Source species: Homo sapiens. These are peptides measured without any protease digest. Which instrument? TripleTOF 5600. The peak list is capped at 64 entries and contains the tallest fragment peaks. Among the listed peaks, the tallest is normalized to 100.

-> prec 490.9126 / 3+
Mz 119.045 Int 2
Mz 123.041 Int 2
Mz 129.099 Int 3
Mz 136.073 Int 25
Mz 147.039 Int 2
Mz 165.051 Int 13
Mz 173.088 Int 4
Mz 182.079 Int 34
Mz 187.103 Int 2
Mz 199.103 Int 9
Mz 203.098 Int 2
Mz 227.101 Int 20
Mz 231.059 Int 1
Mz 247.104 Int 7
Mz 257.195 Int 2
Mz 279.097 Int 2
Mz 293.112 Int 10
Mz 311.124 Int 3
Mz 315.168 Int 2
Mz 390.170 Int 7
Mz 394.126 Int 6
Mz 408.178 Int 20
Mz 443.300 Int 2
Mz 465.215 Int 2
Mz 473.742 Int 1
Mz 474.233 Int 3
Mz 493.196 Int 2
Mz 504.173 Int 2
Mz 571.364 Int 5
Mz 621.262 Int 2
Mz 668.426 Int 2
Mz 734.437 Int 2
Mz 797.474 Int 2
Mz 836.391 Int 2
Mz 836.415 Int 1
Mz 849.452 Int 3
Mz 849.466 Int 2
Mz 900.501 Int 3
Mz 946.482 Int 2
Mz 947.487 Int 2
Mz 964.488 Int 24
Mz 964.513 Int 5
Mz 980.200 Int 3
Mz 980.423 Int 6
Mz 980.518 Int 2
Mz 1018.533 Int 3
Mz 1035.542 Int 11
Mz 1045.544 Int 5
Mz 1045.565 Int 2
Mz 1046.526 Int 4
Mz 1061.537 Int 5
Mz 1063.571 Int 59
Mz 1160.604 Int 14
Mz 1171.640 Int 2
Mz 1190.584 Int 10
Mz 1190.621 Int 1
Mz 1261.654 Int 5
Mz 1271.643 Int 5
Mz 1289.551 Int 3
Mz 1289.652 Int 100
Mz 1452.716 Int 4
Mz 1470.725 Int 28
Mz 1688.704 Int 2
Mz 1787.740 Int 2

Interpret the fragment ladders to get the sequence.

The precursor ion (m/z 490.9126, charge 3+) has a neutral mass of 1469.716 Da.

The y series is read from the C-terminus and starts from water plus a proton (19.018):
y1 182.079: +163.061 = Y
y2 311.124: +129.045 = E
y3 408.178: +97.054 = P
From the last y ion to the intact peptide (MH+): 1062.55 = a gap that this step does not resolve

We read the b series from the N-terminus, starting from a proton (1.007):
b2 257.195: +256.188 = a mass that would fit K + K
b4 443.300: +186.105 = a gap that could be S + V
b5 571.364: +128.064 = Q
b6 734.437: +163.073 = Y
b7 849.452: +115.015 = D
b8 964.488: +115.036 = D
b9 1063.571: +99.083 = V
b10 1160.604: +97.033 = P
b11 1289.652: +129.048 = E
The last b ion falls 163.06 short of MH+ minus water, which corresponds to Y

That gives [gap 256.188][gap 186.105]QYDDVPEY; these steps do not settle the rest.

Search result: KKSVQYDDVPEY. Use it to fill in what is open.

The gap of 256.188 is KK, calculated 256.190.
The gap of 186.105 is SV, calculated 186.100.
Peptide mass: 1469.704 Da (calculated).

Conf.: high
Fragment matches:
ion	m/z
y1	182.08
y2	311.12
y3	408.18
b2	257.20
b2²⁺	129.10
b4	443.30
b5	571.36
b6	734.44
b7	849.45
b8	964.49
b9	1063.57
b10	1160.60
b11	1289.65
y2-H2O	293.11
y3-H2O	390.17
b8-H2O	946.48
b8-NH3	947.49
b8-H2O²⁺	473.74
b8-NH3²⁺	474.23
b9-H2O	1045.54
b9-NH3	1046.53
b11-H2O	1271.64
a9	1035.54
a11	1261.65
prec	1470.73
int(PE)	227.10
int(DD)	231.06
int(YD)	279.10
int(SVQ)	315.17
int(YDD)	394.13
int(YDDV)	493.20
immonium Y	136.07